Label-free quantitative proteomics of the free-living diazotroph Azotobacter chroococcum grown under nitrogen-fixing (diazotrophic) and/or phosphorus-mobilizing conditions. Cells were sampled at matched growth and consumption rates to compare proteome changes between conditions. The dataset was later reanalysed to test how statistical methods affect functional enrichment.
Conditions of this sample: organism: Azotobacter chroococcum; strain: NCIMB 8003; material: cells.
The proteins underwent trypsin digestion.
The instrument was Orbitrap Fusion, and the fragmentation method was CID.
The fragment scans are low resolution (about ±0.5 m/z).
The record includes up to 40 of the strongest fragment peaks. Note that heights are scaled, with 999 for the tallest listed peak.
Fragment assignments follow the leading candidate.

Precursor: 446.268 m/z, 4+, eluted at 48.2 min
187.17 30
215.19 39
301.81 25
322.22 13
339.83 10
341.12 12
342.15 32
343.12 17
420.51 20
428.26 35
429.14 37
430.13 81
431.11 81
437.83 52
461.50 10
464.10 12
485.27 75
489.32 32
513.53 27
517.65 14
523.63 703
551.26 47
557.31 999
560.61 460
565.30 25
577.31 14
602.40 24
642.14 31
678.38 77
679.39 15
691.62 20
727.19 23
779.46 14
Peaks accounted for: 489.32 (y3+) | 602.40 (y4+) | 301.81 (y4++) | 513.53 (y9++) | 642.14 (y11++) | 691.62 (y12++) | 727.19 (y13++) | 523.63 (y14+++) | 557.31 (y15+++) | 215.19 (b2+) | 187.17 (a2+)
Likeliest peptide: LTDAVEKVAPGVIWRK (99%)
Elemental formula: C82H136N22O22; Monoisotopic mass: 1781.0200 Da; Matched intensity: 63%; Cleavages seen: 8 of 15